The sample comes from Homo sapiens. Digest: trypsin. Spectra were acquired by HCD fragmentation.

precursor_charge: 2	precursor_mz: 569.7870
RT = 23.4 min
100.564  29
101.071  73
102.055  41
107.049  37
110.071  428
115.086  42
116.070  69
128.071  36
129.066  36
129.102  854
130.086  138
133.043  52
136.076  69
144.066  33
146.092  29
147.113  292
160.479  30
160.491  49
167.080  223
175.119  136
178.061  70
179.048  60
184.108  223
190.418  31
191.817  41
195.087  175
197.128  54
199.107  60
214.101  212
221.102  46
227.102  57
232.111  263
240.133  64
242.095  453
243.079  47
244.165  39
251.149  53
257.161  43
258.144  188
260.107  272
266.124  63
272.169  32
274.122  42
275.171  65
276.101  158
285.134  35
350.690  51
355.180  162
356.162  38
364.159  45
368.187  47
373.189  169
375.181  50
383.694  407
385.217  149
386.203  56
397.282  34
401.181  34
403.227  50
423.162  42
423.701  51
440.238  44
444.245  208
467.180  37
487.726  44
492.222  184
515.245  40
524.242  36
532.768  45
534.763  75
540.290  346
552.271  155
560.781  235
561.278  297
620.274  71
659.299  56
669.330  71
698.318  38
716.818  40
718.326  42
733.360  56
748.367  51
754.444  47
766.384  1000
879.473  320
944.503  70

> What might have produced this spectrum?
QMLPEHQQK (99%)

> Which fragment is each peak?
y1 +K	147.113
y2 +Q	275.171
y3 +Q	403.227
y4 +H	540.290
y5 +E	669.330
y6 +P	766.384
y6^2+	383.694
y7 +L	879.473
y7^2+	440.238
b2 +QM	260.107
b3 +L	373.189
y1-H2O	129.102
y1-NH3	130.086
y2-H2O	257.161
y2-NH3	258.144
y3-H2O	385.217
y3-NH3	386.203
y6-H2O	748.367
y6-NH3^2+	375.181
b2-H2O	242.095
b2-NH3	243.079
b3-H2O	355.180
b3-NH3	356.162
b6-H2O	718.326
b7-H2O^2+	423.701
b8-H2O^2+	487.726
a1	101.071
a2	232.111
p-H2O^2+	560.781
p-NH3^2+	561.278
int PE-CO	199.107
int PE	227.102
int HQ	266.124
int PEH	364.159
int PEHQ	492.222
int PEHQQ	620.274
Imm-E	102.055
Imm-H	110.071